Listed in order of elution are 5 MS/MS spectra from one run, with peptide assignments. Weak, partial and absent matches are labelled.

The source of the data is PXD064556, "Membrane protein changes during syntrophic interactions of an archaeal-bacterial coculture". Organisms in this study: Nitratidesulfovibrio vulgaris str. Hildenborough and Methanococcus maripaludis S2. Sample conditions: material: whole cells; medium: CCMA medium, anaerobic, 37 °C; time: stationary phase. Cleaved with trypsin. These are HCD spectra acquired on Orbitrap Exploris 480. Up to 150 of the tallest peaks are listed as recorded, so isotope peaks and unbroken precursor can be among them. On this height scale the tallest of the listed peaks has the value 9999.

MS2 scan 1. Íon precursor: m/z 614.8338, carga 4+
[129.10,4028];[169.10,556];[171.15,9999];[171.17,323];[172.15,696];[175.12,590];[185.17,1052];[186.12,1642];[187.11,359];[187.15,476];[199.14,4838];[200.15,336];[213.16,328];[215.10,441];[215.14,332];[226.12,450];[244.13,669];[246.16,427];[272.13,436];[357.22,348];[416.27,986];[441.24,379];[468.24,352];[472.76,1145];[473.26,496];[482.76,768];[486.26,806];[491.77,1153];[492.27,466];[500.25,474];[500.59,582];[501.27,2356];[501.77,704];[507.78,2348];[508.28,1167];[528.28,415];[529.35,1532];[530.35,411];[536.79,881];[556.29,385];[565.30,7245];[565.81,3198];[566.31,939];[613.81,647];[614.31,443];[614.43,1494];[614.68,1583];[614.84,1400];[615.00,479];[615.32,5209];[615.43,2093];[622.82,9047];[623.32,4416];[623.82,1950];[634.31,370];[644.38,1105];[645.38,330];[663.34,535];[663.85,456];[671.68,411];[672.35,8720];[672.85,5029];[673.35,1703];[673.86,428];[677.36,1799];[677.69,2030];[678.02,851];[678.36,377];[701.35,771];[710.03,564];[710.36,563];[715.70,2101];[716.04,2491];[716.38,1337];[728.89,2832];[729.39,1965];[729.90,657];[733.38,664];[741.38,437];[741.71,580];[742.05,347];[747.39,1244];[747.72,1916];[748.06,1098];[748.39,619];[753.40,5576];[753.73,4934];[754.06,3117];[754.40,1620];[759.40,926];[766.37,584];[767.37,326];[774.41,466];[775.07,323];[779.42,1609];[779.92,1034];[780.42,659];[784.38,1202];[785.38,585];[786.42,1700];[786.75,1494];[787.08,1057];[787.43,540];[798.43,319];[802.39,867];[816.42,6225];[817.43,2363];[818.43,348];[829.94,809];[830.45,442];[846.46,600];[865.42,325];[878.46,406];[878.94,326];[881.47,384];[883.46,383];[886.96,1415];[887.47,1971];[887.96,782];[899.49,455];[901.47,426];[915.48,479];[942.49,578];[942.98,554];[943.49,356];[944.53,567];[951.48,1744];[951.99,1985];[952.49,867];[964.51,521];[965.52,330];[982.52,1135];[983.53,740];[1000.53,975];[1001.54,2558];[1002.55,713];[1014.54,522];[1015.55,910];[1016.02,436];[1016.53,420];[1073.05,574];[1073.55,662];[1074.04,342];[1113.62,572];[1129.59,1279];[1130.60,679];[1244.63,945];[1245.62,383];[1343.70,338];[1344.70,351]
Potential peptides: {"VVIDKENTTIVDGAGKGDDIK(ac)AR": "99%"}
Fragment ions:
171.15  a2
172.15  a2 iso1
175.12  y1
185.17  internal-VI-CO
186.12  internal-GK
187.15  internal-TI-CO
199.14  b2
200.15  b2 iso1
213.16  internal-VI
215.14  internal-TI
244.13  internal-DK
246.16  y2
272.13  internal-VDG
357.22  internal-IDK
416.27  y3
441.24  b8-H2O 2+
472.76  y8 2+
473.26  y8 2+ iso1
486.26  internal-IDKE
491.77  b9-H2O 2+
492.27  b9-H2O 2+ iso1
501.27  y9 2+
501.77  y9 2+ iso1
528.28  y10-NH3 2+
529.35  y4
536.79  y10 2+
556.29  y11-H2O 2+
565.30  y11 2+
565.81  y11 2+ iso1
566.31  y11 2+ iso2
622.82  y12 2+
623.32  y12 2+ iso1
623.82  y12 2+ iso2
644.38  y5
645.38  y5 iso1
663.34  y13-H2O 2+
663.85  y13-H2O 2+ iso1
672.35  y13 2+
672.85  y13 2+ iso1
673.35  y13 2+ iso2
673.86  y13 2+ iso3
677.36  y19 3+
677.69  y19 3+ iso1
678.02  y19 3+ iso2
678.36  y19 3+ iso3
715.70  y20 3+
716.04  y20 3+ iso1
728.89  y14 2+
729.39  y14 2+ iso1
729.90  y14 2+ iso2
753.40  y21 3+
753.73  y21 3+ iso1
754.06  y21 3+ iso2
754.40  y21 3+ iso3
759.40  y6
779.42  y15 2+
779.92  y15 2+ iso1
780.42  y15 2+ iso2
786.42  y22 3+
786.75  y22 3+ iso1
787.08  y22 3+ iso2
816.42  y7
817.43  y7 iso1
818.43  y7 iso2
829.94  y16 2+
878.46  y17-NH3 2+
881.47  b8-H2O
886.96  y17 2+
887.47  y17 2+ iso1
899.49  b8
942.49  y18-H2O 2+
942.98  y18-NH3 2+
944.53  y8
951.48  y18 2+
951.99  y18 2+ iso1
952.49  y18 2+ iso2
982.52  b9-H2O
983.53  b9-H2O iso1
1000.53  b9
1001.54  y9
1002.55  y9 iso1
1073.05  y20 2+
1073.55  y20 2+ iso1
1113.62  b10
1129.59  y11
1130.60  y11 iso1
1244.63  y12
1245.62  y12 iso1
1343.70  y13
1344.70  y13 iso1
Probable co-eluting peptide: VDPAIVEEAGTK/2 at m/z 614.83, with b2 215.10, y6 634.31, y7 733.38, y8 846.46, y10 1014.54

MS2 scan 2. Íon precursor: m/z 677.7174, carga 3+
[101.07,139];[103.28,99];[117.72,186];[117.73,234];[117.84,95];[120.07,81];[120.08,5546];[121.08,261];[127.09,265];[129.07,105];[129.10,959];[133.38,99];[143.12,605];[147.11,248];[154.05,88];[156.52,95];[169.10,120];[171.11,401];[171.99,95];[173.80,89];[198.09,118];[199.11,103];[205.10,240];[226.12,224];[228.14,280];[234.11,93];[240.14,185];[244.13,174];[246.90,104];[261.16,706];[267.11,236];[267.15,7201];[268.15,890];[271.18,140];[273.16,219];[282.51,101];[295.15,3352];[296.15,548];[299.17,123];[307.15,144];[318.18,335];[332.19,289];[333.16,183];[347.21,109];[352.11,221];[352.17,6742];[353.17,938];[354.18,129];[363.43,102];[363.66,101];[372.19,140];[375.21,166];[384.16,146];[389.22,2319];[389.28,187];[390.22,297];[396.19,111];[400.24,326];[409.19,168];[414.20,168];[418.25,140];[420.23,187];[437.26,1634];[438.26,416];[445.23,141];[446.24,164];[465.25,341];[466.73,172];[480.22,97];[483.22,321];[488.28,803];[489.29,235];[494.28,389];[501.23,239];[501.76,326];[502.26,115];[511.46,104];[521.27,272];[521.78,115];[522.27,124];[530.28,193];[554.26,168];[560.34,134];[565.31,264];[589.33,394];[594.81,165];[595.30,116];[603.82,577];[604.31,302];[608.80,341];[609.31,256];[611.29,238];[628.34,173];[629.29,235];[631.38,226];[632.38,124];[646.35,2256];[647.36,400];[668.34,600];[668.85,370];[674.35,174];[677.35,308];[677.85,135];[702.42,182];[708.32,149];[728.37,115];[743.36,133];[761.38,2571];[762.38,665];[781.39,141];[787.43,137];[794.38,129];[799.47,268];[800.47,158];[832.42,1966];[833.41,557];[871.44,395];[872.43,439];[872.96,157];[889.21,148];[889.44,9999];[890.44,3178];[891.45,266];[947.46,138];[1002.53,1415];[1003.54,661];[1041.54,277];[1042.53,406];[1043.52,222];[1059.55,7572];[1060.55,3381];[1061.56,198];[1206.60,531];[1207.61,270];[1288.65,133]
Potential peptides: unknown
Some peaks fit a peptide that may have been co-isolated: FFGLGADGTVGANK/2 at m/z 677.35, with y1 147.11, y2 261.16, b2 295.15, y3 332.19, b3 352.17, y4 389.22, b4 465.25, y5 488.28, b5 522.27, y6 589.33, y7 646.35, y8 761.38, y9 832.42, y10 889.44, y11 1002.53, y12 1059.55, y13 1206.60

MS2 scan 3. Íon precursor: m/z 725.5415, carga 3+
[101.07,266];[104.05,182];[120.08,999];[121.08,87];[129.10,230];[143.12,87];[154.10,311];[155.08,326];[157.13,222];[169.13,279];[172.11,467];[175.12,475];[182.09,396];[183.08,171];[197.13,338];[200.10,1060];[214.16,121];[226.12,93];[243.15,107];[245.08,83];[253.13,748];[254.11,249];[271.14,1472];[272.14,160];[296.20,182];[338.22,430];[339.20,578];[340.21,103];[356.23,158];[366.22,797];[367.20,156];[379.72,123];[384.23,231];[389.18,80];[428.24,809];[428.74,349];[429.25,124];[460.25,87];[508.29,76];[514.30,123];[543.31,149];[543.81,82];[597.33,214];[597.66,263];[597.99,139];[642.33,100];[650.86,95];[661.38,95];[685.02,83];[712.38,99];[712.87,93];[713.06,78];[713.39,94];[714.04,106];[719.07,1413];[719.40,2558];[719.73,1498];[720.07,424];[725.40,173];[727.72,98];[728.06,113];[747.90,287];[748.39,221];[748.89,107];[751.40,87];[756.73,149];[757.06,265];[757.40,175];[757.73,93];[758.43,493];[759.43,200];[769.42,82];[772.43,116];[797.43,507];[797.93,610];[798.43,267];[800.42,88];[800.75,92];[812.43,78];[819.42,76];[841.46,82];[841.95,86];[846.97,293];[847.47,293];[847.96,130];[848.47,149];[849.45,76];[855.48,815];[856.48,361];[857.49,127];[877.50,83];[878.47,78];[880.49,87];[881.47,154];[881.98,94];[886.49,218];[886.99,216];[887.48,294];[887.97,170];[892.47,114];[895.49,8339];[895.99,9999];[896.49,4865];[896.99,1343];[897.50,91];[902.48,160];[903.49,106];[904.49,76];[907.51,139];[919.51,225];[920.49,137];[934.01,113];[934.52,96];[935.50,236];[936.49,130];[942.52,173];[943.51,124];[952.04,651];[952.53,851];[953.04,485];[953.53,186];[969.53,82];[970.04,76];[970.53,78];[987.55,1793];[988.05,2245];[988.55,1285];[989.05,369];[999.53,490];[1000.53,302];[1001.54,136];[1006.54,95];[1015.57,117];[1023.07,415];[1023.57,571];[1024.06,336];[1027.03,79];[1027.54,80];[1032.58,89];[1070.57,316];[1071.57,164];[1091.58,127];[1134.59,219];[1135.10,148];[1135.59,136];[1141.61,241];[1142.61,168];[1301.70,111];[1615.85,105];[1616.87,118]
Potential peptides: not identified

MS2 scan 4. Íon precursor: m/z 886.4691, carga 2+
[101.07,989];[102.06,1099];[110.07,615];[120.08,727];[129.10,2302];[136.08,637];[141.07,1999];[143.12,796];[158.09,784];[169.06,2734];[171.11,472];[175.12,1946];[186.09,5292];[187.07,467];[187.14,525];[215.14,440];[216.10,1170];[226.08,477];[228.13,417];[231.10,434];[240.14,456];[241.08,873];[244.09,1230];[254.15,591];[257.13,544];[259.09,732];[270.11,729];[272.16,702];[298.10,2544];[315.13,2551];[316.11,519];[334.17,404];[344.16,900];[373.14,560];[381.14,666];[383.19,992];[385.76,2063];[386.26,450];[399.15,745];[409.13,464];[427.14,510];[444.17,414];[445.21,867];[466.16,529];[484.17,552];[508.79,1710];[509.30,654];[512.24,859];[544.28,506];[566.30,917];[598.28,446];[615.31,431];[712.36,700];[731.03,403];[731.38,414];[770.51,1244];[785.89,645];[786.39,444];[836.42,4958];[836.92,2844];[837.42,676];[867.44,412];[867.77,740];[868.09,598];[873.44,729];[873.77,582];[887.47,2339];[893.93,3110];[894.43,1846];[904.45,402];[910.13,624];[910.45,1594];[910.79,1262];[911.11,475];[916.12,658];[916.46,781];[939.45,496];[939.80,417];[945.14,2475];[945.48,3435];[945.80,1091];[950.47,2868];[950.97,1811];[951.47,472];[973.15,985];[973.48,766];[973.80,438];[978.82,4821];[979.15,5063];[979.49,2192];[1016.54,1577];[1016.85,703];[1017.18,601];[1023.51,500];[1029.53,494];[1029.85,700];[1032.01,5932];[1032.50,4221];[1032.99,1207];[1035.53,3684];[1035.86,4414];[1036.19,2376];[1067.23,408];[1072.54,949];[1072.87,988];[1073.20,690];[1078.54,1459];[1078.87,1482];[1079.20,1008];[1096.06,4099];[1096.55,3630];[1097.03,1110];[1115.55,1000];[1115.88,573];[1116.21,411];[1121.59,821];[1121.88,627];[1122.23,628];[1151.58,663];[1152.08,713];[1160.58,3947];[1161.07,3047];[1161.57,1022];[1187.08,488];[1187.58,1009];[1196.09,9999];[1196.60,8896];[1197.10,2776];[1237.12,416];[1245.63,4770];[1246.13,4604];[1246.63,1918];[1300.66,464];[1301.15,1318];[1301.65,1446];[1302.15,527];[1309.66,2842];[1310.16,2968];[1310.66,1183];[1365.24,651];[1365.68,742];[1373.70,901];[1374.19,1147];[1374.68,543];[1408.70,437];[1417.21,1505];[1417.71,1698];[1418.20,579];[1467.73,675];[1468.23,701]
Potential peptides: no reliable match

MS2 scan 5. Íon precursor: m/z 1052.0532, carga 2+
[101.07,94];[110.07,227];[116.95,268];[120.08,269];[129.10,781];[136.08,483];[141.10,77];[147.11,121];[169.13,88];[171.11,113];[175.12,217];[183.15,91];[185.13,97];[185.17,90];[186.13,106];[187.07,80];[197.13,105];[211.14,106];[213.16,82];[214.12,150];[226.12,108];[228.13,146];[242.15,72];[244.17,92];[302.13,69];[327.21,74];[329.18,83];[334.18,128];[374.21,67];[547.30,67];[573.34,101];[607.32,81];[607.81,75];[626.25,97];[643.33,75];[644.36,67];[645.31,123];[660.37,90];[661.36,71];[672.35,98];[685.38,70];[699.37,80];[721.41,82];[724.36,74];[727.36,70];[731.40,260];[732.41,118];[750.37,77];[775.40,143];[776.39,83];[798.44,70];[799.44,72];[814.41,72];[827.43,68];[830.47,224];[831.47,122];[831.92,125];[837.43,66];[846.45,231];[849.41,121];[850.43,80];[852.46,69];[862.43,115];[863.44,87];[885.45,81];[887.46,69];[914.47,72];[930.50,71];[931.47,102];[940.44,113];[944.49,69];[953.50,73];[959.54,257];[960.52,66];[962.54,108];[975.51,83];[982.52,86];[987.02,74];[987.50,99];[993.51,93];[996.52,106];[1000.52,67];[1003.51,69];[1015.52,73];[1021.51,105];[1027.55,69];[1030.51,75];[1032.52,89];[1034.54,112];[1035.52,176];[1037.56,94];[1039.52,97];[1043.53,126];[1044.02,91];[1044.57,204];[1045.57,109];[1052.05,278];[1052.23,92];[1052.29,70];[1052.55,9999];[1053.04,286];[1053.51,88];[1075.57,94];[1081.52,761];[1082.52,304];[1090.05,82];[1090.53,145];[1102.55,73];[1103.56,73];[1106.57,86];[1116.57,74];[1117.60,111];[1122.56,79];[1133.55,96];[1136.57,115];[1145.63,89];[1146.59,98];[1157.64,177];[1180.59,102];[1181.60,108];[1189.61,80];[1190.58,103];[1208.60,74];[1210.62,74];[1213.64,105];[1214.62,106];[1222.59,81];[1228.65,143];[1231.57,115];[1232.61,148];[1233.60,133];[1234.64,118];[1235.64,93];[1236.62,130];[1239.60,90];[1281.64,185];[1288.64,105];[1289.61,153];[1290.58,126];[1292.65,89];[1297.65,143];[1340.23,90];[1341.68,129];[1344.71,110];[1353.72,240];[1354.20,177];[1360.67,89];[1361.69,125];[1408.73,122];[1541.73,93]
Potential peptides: not identified